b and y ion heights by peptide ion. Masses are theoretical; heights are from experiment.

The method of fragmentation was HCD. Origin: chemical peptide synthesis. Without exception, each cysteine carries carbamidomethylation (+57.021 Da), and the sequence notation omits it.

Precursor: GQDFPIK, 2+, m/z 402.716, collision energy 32
147.113,80 (y1);186.087,34 (b2);260.197,34 (y2);301.114,11 (b3);357.250,100 (y3);504.318,41 (y4);
619.345,44 (y5)

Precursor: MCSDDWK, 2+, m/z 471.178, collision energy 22
147.113,6 (y1);292.078,48 (b2);333.192,60 (y2);379.110,4 (b3);405.658,17 (y6^2+);448.219,5 (y3);
494.137,4 (b4);563.246,6 (y4);609.164,33 (b5);650.278,100 (y5);795.244,1 (b6);810.309,97 (y6)

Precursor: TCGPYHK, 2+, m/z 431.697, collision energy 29
147.113,14 (y1);262.086,30 (b2);272.648,2 (y4^2+);284.172,29 (y2);319.107,3 (b3);358.645,1 (b6^2+);
381.174,34 (y6^2+);447.235,6 (y3);544.288,17 (y4);579.223,1 (b5);601.309,100 (y5);716.282,3 (b6);
761.340,20 (y6)

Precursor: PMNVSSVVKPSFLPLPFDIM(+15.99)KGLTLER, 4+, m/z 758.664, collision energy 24
175.119,9 (y1);229.101,39 (b2);343.143,27 (b3);417.246,3 (y3);442.212,39 (b4);471.758,3 (b9^2+);
479.259,3 (y12^3+);482.268,4 (y8^2+);518.293,3 (y4);520.284,5 (b10^2+);529.244,12 (b5);538.810,14 (y9^2+);
549.304,16 (y14^3+);586.999,3 (y15^3+);616.276,6 (b6);637.334,4 (b12^2+);688.399,15 (y6);693.876,28 (b13^2+);
697.383,35 (y18^3+);715.344,14 (b7);718.384,46 (y12^2+);742.403,10 (b14^2+);773.104,7 (y20^3+);774.926,6 (y13^2+);
798.945,11 (b15^2+);806.127,5 (y21^3+);814.413,34 (b8);823.453,100 (y14^2+);835.138,12 (y22^3+);864.149,46 (y23^3+);
879.995,8 (y15^2+);897.171,14 (y24^3+);935.186,57 (y25^3+);942.508,9 (b9);978.519,4 (b18^2+);997.045,5 (y17^2+);
1045.571,38 (y18^2+);1386.745,7 (b13);1435.761,5 (y12)

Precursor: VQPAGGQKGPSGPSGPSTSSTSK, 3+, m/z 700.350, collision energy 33
147.113,5 (y1);228.134,39 (b2);234.145,9 (y2);335.193,2 (y3);397.698,3 (y8^2+);422.225,3 (y4);
509.257,3 (y5);518.251,4 (y11^2+);610.304,3 (y6);667.315,3 (y15^2+);731.363,4 (y16^2+);794.389,9 (y8);
795.392,3 (y17^2+);823.903,3 (y18^2+);851.411,7 (y9);852.413,28 (y19^2+);887.932,18 (y20^2+);936.458,100 (y21^2+);
938.443,4 (y10);1035.495,5 (y11);1092.517,4 (y12);1276.602,7 (y14);1333.623,13 (y15);1461.718,2 (y16)

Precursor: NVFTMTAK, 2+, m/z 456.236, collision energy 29
147.113,10 (y1);214.119,24 (b2);218.150,11 (y2);319.198,20 (y3);349.681,1 (y6^2+);361.187,3 (b3);
450.238,15 (y4);551.286,30 (y5);698.354,100 (y6);797.423,5 (y7)

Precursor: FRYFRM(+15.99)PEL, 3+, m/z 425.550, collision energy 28
132.102,27 (y1);304.177,5 (b2);385.708,38 (b5^2+);459.226,100 (b6^2+);467.240,3 (b3);507.753,5 (b7^2+);
572.274,57 (b8^2+)

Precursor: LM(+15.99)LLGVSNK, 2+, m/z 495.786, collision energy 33
147.113,9 (y1);261.127,79 (b2);261.156,17 (y2);309.184,1 (y6^2+);348.188,47 (y3);374.211,37 (b3);
439.244,5 (y8^2+);447.256,8 (y4);504.278,67 (y5);544.316,2 (b5);617.362,56 (y6);730.446,100 (y7);
877.481,19 (y8)

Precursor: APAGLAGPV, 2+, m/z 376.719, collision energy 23
118.086,41 (y1);169.097,4 (b2);215.139,54 (y2);272.160,14 (y3);410.240,12 (b5);456.282,7 (y5);
481.277,7 (b6);538.298,100 (b7)

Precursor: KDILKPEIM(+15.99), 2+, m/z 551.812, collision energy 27
166.053,100 (y1);244.129,9 (b2);279.137,22 (y2);357.213,10 (b3);469.289,4 (b8^2+);470.297,12 (b4);
505.233,38 (y4);598.392,11 (b5);633.328,18 (y5);746.412,16 (y6);859.496,22 (y7);937.572,18 (b8);
974.523,33 (y8)